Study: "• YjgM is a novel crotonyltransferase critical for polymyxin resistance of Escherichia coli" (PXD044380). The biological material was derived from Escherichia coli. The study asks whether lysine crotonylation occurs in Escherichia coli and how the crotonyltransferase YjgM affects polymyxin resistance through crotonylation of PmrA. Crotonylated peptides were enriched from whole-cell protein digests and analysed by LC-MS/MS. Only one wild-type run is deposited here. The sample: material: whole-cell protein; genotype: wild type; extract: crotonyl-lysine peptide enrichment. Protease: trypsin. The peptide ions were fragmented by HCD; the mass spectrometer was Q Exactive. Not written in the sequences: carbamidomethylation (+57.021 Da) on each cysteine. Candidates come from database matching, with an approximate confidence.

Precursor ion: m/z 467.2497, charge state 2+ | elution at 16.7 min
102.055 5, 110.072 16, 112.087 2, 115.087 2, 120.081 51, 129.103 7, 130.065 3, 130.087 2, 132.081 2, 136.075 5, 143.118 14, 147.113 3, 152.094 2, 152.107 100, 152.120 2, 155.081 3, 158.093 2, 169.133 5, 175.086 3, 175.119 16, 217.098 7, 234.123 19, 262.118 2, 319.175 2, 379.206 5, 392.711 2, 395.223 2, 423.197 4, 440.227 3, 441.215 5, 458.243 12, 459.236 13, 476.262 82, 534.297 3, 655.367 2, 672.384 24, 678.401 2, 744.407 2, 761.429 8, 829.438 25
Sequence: NFK[Crotonyl]PGFR
How sure: almost certain
Next best: none
Mods: crotonylation on K3
Elemental formula: C45H64N12O10
Calculated mass: 932.4868 Da
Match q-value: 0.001
Source protein: 2-hydroxy-3-oxopropionate reductase (garR, P0ABQ2)
Position in protein: 226-232
Order taken from the database: N1-F2, G5-F6
Peaks accounted for: 175.119 [y1], 379.206 [y3], 476.262 [y4], 672.384 [y5], 262.118 [b2], 458.243 [b3], 158.093 [y1-NH3], 459.236 [y4-NH3], 440.227 [b3-H2O], 441.215 [b3-NH3], 234.123 [a2], 155.081 [PG internal], 112.087 [immonium R-NH3], 120.081 [immonium F]